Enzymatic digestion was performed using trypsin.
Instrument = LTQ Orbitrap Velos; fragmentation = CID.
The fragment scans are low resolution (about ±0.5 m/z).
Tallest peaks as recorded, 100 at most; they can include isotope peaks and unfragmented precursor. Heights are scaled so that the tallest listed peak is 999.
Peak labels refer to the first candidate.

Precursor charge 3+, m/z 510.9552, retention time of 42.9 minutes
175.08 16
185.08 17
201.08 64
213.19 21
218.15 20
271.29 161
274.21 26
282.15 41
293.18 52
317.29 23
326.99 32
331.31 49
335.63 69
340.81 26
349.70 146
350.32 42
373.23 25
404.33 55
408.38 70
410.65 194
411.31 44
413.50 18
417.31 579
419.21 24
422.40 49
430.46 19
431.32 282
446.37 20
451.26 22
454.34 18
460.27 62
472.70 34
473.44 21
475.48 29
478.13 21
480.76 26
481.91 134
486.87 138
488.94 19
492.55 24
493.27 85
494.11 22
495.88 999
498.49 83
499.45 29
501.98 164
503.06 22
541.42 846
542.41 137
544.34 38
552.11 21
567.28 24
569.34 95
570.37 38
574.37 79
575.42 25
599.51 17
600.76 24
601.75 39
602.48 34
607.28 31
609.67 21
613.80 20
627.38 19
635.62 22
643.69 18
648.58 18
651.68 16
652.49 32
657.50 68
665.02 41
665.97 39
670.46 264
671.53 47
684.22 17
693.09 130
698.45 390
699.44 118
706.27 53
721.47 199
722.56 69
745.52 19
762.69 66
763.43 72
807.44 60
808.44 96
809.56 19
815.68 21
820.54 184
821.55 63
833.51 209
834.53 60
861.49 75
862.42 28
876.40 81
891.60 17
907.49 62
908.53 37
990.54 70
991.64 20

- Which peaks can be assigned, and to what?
  y2 +AK (218.15), y3 +L (331.31), y5 +PI (541.42), y5²⁺ (271.29), y6 +E (670.46), y7 +Y (833.51), y7²⁺ (417.31), y8²⁺ +E (481.91), b4 (498.49), b5 +A (569.34), b6 +E (698.45), b6²⁺ (349.70), b7 +Y (861.49), b7²⁺ (431.32), b8 +E (990.54), b8²⁺ (495.88), b9²⁺ +P (544.34), b11²⁺ +IL (657.50), b12²⁺ +A (693.09), b8-H2O²⁺ (486.87), b4 isotope (499.45), y5 isotope (542.41), b5 isotope (570.37), y6 isotope (671.53), b6 isotope (699.44), y7 isotope (834.53), b7 isotope (862.42), b8 isotope (991.64)

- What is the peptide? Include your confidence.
  VRLEAEYEPILAK (0.99)